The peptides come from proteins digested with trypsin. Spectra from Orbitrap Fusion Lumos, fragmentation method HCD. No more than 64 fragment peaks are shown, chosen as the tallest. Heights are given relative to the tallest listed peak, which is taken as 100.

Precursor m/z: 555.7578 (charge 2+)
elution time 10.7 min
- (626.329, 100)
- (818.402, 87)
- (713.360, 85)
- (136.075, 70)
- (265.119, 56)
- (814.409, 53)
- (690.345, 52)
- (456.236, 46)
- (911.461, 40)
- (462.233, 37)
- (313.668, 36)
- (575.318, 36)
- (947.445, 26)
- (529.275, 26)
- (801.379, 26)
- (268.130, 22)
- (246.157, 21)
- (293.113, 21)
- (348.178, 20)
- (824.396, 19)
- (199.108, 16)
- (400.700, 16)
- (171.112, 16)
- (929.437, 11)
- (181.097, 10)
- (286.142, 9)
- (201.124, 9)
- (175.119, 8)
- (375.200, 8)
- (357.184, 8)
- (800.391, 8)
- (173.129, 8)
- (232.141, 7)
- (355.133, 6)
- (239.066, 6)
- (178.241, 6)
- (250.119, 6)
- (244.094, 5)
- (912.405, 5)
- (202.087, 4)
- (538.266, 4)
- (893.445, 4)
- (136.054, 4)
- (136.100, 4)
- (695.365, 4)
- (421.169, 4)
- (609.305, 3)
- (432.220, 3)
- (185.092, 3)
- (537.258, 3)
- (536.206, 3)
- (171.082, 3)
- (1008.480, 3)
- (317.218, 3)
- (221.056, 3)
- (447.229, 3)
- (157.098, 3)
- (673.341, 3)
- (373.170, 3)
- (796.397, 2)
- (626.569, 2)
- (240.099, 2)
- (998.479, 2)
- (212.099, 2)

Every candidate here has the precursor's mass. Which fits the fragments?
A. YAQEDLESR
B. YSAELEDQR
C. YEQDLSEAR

Select C (YEQDLSEAR). Matched b and y ions by option: 2 for A, 2 for B and 11 for C.

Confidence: confident
Fragment matches: y7 = 818.402 | Imm-Y = 136.075 | a2 = 265.119 | y6 = 690.345 | y4 = 462.233 | y5 = 575.318 | y8 = 947.445 | y7-NH3 = 801.379 | y2 = 246.157 | b2 = 293.113 | y7-H2O²⁺ = 400.700 | y8-H2O = 929.437 | internal LS = 201.124 | y1 = 175.119 | y3 = 375.200 | y3-H2O = 357.184 | y7-H2O = 800.391 | internal LS-CO = 173.129 | internal QD = 244.094 | b3 = 421.169 | b4 = 536.206